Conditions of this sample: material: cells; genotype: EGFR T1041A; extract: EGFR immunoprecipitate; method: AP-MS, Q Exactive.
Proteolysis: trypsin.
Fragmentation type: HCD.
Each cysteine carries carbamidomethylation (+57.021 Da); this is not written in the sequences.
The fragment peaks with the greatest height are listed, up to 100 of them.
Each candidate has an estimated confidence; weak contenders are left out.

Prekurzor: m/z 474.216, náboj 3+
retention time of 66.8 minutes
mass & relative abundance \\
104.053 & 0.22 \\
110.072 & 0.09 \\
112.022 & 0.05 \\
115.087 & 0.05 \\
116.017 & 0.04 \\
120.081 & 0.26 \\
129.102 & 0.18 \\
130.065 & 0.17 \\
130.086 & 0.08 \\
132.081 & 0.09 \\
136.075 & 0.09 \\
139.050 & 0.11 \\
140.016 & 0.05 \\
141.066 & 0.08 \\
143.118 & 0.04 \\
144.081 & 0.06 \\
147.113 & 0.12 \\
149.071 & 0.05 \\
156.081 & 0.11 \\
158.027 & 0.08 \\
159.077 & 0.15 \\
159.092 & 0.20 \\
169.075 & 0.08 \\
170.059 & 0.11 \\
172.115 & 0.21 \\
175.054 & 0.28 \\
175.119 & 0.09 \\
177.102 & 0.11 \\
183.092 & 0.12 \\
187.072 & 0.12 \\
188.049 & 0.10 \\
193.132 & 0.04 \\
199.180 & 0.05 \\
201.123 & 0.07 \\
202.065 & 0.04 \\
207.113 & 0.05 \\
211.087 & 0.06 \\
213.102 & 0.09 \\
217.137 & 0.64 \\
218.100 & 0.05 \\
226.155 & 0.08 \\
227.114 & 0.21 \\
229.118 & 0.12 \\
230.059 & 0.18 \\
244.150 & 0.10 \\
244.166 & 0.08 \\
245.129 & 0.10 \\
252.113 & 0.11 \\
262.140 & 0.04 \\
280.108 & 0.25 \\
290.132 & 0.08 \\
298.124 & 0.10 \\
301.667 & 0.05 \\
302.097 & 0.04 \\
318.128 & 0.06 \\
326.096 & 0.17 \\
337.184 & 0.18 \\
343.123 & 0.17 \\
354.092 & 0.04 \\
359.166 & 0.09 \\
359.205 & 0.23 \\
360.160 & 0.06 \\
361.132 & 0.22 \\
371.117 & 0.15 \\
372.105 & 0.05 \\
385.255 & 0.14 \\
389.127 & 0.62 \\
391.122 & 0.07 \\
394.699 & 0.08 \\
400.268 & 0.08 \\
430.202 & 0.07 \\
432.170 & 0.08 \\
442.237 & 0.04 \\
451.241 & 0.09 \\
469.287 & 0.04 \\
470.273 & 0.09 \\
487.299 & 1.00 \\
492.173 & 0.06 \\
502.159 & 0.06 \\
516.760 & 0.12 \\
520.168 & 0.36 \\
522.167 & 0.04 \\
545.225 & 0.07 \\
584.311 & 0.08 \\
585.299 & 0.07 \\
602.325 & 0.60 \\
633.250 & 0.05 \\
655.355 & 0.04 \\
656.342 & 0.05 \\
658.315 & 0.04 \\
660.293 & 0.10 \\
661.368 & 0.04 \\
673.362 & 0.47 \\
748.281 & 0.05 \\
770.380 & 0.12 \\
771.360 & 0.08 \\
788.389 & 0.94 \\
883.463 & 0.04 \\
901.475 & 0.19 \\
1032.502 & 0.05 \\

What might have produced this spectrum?
[Acetyl]-CWMIDADSRPK, high

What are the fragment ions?
y4 487.30
y7 788.39
internal MI-CO 217.14
b2 389.13
y5 602.33
y6 673.36
b3 520.17
a1 175.05
a2 361.13
Imm-M 104.05
Imm-W 159.09
y8 901.48
y1-H2O 129.10
y6^2+ 337.18
b2-H2O 371.12
internal DA-CO 159.08
y9^2+ 516.76
internal ID 229.12
y1 147.11
y7-H2O 770.38
internal DA 187.07
internal MI 245.13
y4^2+ 244.15
y4-NH3 470.27
y8^2+ 451.24
internal DSR 359.17
y2 244.17
y1-NH3 130.09
y7-NH3 771.36
y3 400.27
y7^2+ 394.70
internal WM-CO 290.13
y5-H2O 584.31
y2-H2O 226.16
y5-NH3 585.30
internal ID-CO 201.12
internal ADSR 430.20
b3-H2O 502.16
a3 492.17
internal MID 360.16
internal WM 318.13
b4 633.25
y5^2+ 301.67
b5 748.28
y6-NH3 656.34
internal DAD 302.10
y6-H2O 655.36
y8-H2O 883.46
y8-H2O^2+ 442.24
y4-H2O 469.29

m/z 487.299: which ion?
m/z 487.299, ion y4, the last 4 residues (SRPK), charge 1+.